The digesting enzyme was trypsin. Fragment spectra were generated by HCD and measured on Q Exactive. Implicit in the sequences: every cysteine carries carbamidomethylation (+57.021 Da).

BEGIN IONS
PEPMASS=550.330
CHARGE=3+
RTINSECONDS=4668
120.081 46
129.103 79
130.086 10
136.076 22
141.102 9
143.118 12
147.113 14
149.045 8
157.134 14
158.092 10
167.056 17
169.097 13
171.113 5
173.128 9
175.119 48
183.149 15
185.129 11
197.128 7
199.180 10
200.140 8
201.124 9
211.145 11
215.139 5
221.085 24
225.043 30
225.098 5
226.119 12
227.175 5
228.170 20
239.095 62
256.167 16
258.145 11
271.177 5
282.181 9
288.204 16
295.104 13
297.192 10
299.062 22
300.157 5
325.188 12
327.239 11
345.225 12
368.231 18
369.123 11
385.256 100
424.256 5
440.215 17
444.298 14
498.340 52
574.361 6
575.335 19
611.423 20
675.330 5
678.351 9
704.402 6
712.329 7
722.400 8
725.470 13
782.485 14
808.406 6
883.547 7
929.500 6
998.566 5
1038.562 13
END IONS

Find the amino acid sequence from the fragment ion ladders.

Precursor m/z 550.330 at 3+ works out to 1647.968 Da neutral mass.

With water plus a proton (19.018) as the starting point, the y ladder from the C-terminus reads:
y1 175.119: +156.101 = R
y2 288.204: +113.085 = L/I
y3 385.256: +97.052 = P
y4 498.340: +113.084 = L/I
y5 611.423: +113.083 = L/I
y6 725.470: +114.047 = N
y7 782.485: +57.015 = G
y8 883.547: +101.062 = T
y9 998.566: +115.019 = D
Subtract the last y ion from the whole peptide (MH+): 650.41 = residues left unassigned

Here is the b series, read from the N-terminus and starting from a proton (1.007):
b2 228.170: +227.163 = a gap that could be K + V
b3 327.239: +99.069 = V
b? 1038.562: +711.323 = residues left unassigned

The complement of y 998.566 lies 324.18 from b 327.239: residues left unassigned

Sequence with mass gaps: <227.163>V<324.18>DTGNLLPLR. Read L as L or I.

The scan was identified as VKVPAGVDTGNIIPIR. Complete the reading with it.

The gap of 227.163 is VK, calculated 227.163.
The gap of 324.18 is PAGV, calculated 324.180.
Whole peptide: calculated 1647.967 Da, measured 1647.968.

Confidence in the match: 98%
Matched peaks: 158.092: y1-NH3, 175.119: y1, 211.145: b2-NH3, 226.119: int(PAG), 228.170: b2, 271.177: y2-NH3, 288.204: y2, 325.188: int(VPAG), 327.239: b3, 368.231: y3-NH3, 385.256: y3, 440.215: int(PAGVD), 498.340: y4, 611.423: y5, 725.470: y6, 782.485: y7, 883.547: y8, 998.566: y9, 1038.562: b11